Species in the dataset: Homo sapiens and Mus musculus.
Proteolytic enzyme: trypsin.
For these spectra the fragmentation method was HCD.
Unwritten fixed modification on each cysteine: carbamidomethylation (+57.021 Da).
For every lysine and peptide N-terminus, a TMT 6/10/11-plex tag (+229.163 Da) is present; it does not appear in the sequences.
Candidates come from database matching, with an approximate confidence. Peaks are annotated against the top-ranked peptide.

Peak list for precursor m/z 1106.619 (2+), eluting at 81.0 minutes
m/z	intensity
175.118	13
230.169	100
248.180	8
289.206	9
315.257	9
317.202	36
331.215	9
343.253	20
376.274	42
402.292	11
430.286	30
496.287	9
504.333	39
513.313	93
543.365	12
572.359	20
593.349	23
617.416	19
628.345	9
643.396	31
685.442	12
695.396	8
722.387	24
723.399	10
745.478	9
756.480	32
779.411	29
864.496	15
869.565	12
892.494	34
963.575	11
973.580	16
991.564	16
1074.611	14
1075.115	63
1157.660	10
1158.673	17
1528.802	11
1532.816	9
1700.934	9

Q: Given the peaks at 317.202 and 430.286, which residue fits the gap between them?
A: The step is 113.084; leucine or isoleucine (L/I) has residue mass 113.084 and matches it.

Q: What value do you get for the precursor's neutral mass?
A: 2211.223 Da, i.e. (m/z − 1.00728) × 2.

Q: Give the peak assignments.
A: 230.169 -> intact tag | 376.274 -> y1 | 504.333 -> y2 | 317.202 -> b1 | 892.494 -> b6 | 430.286 -> b2 | 779.411 -> b5 | 722.387 -> b4 | 593.349 -> b3 | 617.416 -> y3 | 973.580 -> y6 | 991.564 -> b7 | 864.496 -> a6 | 1074.611 -> p-CH4SO++ | 963.575 -> a7 | 402.292 -> a2 | 289.206 -> a1 | 745.478 -> y4

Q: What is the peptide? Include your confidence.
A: SLYEGLVM[Oxidation]TEVQIQK - high

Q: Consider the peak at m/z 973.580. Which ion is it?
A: The identity of the m/z 973.580 peak is y6: the last 6 residues (EVQIQK), charge 1+.

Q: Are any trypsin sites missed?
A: No.